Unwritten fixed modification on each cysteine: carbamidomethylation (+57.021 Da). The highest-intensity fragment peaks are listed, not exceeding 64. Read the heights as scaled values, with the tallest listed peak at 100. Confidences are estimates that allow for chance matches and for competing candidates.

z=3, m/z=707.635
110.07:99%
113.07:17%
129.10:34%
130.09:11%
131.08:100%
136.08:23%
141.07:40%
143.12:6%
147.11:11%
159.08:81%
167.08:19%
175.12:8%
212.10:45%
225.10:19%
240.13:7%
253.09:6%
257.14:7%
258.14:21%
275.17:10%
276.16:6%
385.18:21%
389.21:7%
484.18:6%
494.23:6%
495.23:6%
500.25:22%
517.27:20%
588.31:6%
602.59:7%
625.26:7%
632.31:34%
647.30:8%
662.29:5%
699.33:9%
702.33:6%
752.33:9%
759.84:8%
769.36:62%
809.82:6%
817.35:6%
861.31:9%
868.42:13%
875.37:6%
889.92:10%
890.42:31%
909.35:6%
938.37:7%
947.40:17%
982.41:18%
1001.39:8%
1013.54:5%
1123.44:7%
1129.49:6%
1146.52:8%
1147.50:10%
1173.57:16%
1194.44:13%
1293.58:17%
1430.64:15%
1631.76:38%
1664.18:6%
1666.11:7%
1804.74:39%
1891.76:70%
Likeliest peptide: ASASGDDSHFDYVHDQNQK
Match probability: 0.99
Not ruled out: none close
PTMs: none
Chemical formula: C88H125N27O35
Explained intensity: 70%
From protein: Isoform 2 of Band 4.1-like protein 4B (EPB41L4B, Q9H329-2)
Protein's organism: Homo sapiens
Order not fixed by the main ion series: A1-S2, G5-S8, D11-Y12
Peaks accounted for:
a2: 131.08
H immonium: 110.07
b2: 159.08
y16: 1891.76
y6: 769.36
b3-H2O: 212.10
b2-H2O: 141.07
y15: 1804.74
y5: 632.31
y1-H2O: 129.10
Y immonium: 136.08
y4-NH3: 500.25
y2-NH3: 258.14
y6++: 385.18
y4: 517.27
internal-SH: 225.10
y10: 1293.58
y11: 1430.64
y7: 868.42
y1: 147.11
y1-NH3: 130.09
y2: 275.17
y6-NH3: 752.33
y9: 1146.52
y10++: 647.30
y3: 389.21
y9-NH3: 1129.49
internal-HD: 253.09

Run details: This one is from Homo sapiens. Conditions of this sample: strain: MCF7; material: whole cell lysate; extract: affinity pull-down on immobilised UNC0965 (biotinylated UNC0638). Cleavage enzyme: trypsin. Note that the instrument was Q Exactive. Fragments with a clear isotope pattern were recalculated as singly charged ions.